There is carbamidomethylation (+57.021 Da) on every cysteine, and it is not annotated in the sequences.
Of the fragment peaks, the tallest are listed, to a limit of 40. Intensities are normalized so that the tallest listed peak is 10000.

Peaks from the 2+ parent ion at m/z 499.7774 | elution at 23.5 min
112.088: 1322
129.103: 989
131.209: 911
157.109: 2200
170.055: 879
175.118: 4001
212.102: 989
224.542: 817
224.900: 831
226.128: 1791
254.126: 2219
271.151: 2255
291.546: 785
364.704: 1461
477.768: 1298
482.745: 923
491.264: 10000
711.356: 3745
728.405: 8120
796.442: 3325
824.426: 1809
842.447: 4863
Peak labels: 175.12 -> y1; 728.41 -> y6; 364.70 -> y6^2; 842.45 -> y7; 271.15 -> b2; 711.36 -> b6; 824.43 -> b7; 157.11 -> y1-18; 254.13 -> b2-17; 796.44 -> a7; 491.26 -> precursor-17^2; 212.10 -> internal NP; 112.09 -> R-17 immonium
Suggested sequence: RNPQTNLR, 0.95
PTMs: none
Monoisotopic mass: 997.5417 Da
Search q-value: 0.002
Protein match: Peroxisomal catalase A (CTA1, P15202)
Position in protein: 165-172
Protein's organism: Saccharomyces cerevisiae
Observed mass: 997.540 Da
Order not fixed by the main ion series: P3-N6

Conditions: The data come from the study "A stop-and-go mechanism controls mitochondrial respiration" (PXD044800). In terms of species, the sample is from Saccharomyces cerevisiae. Conditions of this sample: material: mitochondria. Peptides were produced with trypsin as the protease. Instrument | Orbitrap Exploris 480.